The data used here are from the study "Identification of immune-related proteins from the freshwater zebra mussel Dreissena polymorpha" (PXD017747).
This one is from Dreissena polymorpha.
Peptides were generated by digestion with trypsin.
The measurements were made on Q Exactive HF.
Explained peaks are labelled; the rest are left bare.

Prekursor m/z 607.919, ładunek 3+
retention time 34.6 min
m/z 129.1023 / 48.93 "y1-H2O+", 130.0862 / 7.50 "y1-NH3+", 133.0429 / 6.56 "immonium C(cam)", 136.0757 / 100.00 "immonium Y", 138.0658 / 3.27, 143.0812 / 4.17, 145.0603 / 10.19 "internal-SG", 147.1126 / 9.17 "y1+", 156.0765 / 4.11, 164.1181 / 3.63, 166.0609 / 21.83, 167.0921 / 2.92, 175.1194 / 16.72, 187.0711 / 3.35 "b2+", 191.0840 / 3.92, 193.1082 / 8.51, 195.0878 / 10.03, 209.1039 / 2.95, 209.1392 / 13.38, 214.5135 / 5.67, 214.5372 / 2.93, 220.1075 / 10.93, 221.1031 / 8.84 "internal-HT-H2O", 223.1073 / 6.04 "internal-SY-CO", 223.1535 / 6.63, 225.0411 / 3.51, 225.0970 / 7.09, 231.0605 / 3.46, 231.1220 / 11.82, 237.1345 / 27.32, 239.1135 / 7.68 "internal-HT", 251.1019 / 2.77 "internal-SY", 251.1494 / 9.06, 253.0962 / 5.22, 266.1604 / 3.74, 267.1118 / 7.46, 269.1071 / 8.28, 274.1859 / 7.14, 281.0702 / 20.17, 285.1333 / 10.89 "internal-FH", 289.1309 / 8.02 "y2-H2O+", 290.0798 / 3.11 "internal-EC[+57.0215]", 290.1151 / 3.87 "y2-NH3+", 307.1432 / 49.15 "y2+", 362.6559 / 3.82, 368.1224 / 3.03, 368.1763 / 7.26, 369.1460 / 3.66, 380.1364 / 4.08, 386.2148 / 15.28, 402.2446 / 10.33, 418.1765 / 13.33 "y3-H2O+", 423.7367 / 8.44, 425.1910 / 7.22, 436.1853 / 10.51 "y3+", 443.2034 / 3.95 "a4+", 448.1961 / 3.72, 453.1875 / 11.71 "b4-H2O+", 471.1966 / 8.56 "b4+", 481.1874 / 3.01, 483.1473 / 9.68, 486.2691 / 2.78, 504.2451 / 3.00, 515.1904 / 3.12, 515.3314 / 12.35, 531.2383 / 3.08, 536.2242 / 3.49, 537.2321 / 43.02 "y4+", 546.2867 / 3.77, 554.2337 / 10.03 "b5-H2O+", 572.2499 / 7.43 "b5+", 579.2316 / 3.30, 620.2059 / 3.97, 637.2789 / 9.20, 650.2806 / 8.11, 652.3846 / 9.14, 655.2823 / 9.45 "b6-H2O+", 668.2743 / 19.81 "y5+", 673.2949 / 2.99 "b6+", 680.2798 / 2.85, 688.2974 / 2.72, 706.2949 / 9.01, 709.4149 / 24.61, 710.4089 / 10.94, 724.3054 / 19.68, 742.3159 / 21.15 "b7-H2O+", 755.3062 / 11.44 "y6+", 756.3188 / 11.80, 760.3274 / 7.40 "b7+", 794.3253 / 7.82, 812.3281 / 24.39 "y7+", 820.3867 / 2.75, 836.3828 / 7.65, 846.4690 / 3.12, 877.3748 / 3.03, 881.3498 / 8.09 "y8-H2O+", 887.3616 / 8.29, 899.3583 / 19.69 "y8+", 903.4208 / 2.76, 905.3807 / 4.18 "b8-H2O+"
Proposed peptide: EGFHTTSYSGSMTEC[+57.0215]K
ID confidence: almost certain, 99%
Molecular formula: C75H112N20O29S2; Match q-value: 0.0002; Species: Dreissena polymorpha; Stretches of unproven order: E1-G2, F3-H4